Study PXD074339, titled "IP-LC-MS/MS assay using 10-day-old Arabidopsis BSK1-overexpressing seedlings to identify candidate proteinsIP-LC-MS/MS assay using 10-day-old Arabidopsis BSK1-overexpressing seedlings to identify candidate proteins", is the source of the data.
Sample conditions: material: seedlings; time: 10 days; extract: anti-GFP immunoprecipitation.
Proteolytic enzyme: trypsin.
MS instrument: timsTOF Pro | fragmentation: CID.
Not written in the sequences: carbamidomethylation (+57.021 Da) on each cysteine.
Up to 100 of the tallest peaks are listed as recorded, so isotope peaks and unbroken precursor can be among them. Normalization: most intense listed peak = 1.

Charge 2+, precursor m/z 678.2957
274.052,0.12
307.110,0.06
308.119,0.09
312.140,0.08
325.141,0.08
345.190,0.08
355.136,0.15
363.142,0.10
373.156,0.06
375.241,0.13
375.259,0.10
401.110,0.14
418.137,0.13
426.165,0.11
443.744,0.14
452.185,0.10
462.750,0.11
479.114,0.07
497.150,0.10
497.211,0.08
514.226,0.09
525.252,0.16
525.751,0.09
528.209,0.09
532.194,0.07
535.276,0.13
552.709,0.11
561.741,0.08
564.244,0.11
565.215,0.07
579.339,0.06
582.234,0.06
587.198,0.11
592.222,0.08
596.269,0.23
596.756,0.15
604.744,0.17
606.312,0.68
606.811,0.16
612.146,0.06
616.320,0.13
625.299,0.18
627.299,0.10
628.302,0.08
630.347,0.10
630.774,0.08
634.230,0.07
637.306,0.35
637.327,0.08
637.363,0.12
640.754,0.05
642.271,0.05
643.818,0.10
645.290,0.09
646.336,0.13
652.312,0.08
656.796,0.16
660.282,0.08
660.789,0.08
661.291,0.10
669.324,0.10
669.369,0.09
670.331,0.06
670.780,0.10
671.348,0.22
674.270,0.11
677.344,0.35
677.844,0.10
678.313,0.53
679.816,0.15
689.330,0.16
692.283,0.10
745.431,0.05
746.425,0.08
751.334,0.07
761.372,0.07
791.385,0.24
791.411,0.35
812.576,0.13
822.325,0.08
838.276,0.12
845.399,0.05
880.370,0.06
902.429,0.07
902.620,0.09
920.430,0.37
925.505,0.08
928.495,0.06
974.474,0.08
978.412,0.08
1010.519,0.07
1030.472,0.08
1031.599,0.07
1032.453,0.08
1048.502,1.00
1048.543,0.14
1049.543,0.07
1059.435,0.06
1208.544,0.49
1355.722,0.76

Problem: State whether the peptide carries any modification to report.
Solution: None.

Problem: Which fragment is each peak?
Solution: 375.241: y3 +TVR; 535.276: y4 +C; 606.312: y5 +A; 791.385: y7 +NA; 920.430: y8 +E; 1048.502: y9 +Q; 1208.544: y10 +C; 565.215: b4; 902.429: y8-H2O; 1030.472: y9-H2O; 532.194: internal CQEN

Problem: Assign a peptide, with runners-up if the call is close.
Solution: FCQENAACTVR, probability 0.99

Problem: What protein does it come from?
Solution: DNA-directed RNA polymerase V subunit 1 (NRPE1, Q5D869), residues 890 to 900 (not unique: other genes encoding it, 5).

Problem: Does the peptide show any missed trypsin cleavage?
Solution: The peptide contains none.

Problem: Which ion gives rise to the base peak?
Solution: You are looking at y9 at m/z 1048.502, which corresponds to the last 9 residues (QENAACTVR), charge 1+.

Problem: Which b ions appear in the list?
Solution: b4.